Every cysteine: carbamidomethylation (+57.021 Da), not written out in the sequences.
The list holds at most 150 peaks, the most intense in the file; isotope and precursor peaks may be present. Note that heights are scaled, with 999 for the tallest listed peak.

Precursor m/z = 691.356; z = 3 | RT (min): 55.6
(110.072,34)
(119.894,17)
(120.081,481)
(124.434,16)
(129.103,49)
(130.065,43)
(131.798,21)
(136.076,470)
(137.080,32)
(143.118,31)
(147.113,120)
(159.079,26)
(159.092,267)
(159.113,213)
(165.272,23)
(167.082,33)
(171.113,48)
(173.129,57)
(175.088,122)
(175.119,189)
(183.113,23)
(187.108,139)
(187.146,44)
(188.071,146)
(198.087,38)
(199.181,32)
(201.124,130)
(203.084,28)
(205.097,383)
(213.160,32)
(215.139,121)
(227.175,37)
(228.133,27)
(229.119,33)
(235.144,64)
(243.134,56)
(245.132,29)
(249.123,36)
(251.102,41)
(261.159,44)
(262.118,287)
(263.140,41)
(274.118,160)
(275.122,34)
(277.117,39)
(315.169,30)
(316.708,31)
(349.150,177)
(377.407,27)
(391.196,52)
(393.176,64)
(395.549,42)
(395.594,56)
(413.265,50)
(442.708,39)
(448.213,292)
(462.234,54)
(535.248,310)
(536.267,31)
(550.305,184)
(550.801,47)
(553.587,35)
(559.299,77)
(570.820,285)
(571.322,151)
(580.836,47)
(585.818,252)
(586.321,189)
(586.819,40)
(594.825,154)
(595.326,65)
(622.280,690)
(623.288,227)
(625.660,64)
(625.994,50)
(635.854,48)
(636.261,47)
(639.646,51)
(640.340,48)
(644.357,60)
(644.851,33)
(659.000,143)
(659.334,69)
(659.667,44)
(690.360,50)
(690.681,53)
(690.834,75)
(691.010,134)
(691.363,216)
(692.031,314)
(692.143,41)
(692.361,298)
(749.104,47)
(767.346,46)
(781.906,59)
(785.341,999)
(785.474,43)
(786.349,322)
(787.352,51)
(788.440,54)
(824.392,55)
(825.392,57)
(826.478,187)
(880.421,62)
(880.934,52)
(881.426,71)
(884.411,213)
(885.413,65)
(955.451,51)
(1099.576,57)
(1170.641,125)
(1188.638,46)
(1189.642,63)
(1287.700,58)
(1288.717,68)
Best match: YLLHSLVFGSAVYSSGSER
Match probability: 99%
Mods: none; Calculated mass: 2071.0375 Da; Matched intensity: 55%; Backbone bonds with an ion: 9 of 18; Protein's organism: Homo sapiens; Observed mass: 2071.046 Da
Assigned peaks: imm H = 110.072; imm F = 120.081; imm Y = 136.076; imm Y M+1 = 137.080; AV-CO internal = 143.118; AV internal = 171.113; SL-CO internal = 173.129; y1 = 175.119; SL-H2O internal = 183.113; LL-CO internal = 199.181; SL internal = 201.124; FG internal = 205.097; LV internal = 213.160; LL internal = 227.175; VY-CO internal = 235.144; YS internal = 251.102; VY internal = 263.140; y3 = 391.196; y7 2+ = 393.176; y8 2+ = 442.708; y4 = 448.213; y5 = 535.248; b10-H2O 2+ = 550.305; b10 2+ = 559.299; b11-H2O 2+ = 585.818; b11-H2O 2+ M+1 = 586.321; b11-H2O 2+ M+2 = 586.819; b11 2+ = 594.825; b11 2+ M+1 = 595.326; y6 = 622.280; y6 M+1 = 623.288; b12 2+ = 644.357; y7 = 785.341; y7 M+1 = 786.349; y7 M+2 = 787.352; b7 = 826.478; y8 = 884.411; y8 M+1 = 885.413; y9 = 955.451; b10-H2O = 1099.576; b11-H2O = 1170.641; b11 = 1188.638; b11 M+1 = 1189.642; b12 = 1287.700

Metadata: Species: Homo sapiens. The digest was prepared with trypsin. The method of fragmentation was HCD.